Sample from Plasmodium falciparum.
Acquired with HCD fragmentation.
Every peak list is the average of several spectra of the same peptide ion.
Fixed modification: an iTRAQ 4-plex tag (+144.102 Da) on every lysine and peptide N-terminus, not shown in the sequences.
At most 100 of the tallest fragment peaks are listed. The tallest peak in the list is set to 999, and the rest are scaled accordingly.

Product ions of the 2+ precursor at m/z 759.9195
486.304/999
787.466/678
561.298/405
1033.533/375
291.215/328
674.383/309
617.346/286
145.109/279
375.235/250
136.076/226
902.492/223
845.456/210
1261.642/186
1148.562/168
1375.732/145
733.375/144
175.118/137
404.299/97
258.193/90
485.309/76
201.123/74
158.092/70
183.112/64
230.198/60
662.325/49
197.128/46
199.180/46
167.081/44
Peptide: LLDMDLLGEISR (99%)
Mods: only the fixed ones; Theoretical neutral mass: 1517.8245 Da; Intensity explained: 80%; Bond coverage: 9 of 11
Identified fragments: y1 at 175.118 | y3 at 375.235 | y5 at 561.298 | y6 at 674.383 | y7 at 787.466 | y8 at 902.492 | y9 at 1033.533 | y10 at 1148.562 | y11 at 1261.642 | b1 at 258.193 | b3 at 486.304 | b4 at 617.346 | b6 at 845.456 | y1-NH3 at 158.092 | a1 at 230.198 | internal IS-H2O at 183.112 | internal IS at 201.123 | whole tag at 145.109